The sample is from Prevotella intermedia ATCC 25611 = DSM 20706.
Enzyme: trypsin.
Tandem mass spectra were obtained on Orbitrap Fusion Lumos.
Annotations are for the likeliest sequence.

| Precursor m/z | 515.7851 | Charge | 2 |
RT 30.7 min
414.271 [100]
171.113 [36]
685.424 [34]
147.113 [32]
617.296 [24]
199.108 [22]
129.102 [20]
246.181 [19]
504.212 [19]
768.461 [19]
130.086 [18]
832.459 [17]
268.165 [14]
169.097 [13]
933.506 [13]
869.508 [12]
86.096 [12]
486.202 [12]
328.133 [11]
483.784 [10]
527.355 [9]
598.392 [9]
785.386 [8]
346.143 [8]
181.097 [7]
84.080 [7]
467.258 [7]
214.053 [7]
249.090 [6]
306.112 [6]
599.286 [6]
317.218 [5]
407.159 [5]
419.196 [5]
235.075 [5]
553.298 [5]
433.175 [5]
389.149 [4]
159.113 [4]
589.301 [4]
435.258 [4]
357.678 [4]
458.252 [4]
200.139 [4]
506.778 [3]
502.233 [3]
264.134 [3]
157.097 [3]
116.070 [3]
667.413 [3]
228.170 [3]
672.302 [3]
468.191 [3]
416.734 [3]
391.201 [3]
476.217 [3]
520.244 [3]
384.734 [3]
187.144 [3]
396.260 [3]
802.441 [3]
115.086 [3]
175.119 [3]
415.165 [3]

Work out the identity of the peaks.
147.113 y1 +K; 246.181 y2 +V; 317.218 y3 +A; 414.271 y4 +P; 527.355 y5 +I; 598.392 y6 +A; 685.424 y7 +S; 832.459 y8 +M[+15.9949]; 416.734 y8++; 933.506 y9 +T; 467.258 y9++; 199.108 b2 +PT; 346.143 b3 +M[+15.9949]; 433.175 b4 +S; 504.212 b5 +A; 617.296 b6 +I; 785.386 b8 +PA; 129.102 y1-H2O; 130.086 y1-NH3; 228.170 y2-H2O; 396.260 y4-H2O; 667.413 y7-H2O; 768.461 y8-CH4SO; 384.734 y8-CH4SO++; 869.508 y9-CH4SO; 435.258 y9-CH4SO++; 458.252 y9-H2O++; 181.097 b2-H2O; 328.133 b3-H2O; 415.165 b4-H2O; 486.202 b5-H2O; 553.298 b6-CH4SO; 599.286 b6-H2O; 171.113 a2; 476.217 a5; 589.301 a6; 483.784 precursor-CH4SO++; 506.778 precursor-H2O++; 169.097 int PA; 235.075 int M[+15.9949]S; 249.090 int TM[+15.9949]; 268.165 int PAV; 306.112 int M[+15.9949]SA; 407.159 int TM[+15.9949]SA; 419.196 int M[+15.9949]SAI; 84.080 immonium K-NH3; 86.096 immonium L/I

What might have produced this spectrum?
PTM[+15.9949]SAIPAVK (confidence 0.99)

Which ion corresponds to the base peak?
The ion y4 gives the peak at m/z 414.271; it corresponds to the last 4 residues (PAVK), charge 1+.

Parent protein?
Ferritin (CTI18_11170, A0A246ESF1), residues 69 to 78; number of other genes with the same peptide: 5.

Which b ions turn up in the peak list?
b2, b3, b4, b5, b6 and b8.